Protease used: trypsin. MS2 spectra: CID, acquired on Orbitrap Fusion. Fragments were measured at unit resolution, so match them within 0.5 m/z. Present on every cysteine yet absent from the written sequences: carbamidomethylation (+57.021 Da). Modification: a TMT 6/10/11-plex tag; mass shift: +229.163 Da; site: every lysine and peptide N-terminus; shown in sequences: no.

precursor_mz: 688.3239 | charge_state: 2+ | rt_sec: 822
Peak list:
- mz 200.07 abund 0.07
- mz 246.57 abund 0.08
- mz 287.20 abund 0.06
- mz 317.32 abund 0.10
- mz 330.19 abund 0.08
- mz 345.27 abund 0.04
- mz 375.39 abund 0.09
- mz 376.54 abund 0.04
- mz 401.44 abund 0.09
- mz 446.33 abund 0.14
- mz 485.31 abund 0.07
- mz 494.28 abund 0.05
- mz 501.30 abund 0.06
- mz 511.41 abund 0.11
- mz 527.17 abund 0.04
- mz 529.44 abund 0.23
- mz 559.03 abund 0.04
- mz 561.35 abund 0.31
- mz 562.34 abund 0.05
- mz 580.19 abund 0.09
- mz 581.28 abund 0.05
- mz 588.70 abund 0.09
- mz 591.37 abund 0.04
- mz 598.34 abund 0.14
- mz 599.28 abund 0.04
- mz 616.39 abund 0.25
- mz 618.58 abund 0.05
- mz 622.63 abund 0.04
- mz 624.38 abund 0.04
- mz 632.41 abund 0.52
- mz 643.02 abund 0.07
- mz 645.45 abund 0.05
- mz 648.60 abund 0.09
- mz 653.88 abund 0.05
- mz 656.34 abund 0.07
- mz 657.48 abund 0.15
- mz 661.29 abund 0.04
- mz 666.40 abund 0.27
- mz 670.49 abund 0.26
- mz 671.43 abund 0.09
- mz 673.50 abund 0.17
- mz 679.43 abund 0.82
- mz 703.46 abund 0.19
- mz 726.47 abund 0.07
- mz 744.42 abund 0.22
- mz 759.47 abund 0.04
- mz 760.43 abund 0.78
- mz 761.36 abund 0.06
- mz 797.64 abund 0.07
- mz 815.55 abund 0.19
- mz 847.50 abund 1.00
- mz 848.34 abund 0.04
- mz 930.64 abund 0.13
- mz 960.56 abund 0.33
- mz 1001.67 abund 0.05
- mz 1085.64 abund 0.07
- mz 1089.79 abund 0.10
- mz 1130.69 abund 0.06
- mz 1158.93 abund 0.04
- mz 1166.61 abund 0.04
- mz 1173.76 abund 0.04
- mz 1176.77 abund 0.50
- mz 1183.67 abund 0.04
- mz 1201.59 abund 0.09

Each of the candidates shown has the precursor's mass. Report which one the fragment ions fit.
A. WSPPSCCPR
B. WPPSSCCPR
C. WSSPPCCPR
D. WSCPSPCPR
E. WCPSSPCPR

E
The counts of b and y ions that match are 3 for A, 3 for B, 3 for C, 6 for D and 8 for E.

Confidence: 85%
What each peak is:
847.50 b5
679.43 precursor-H2O²⁺
760.43 b4
960.56 y8
616.39 y5
529.44 y4
703.46 y6
673.50 b3
598.34 y5-H2O
1201.59 b8
761.36 b4 M+1
645.45 a3
1183.67 b8-H2O
848.34 b5 M+1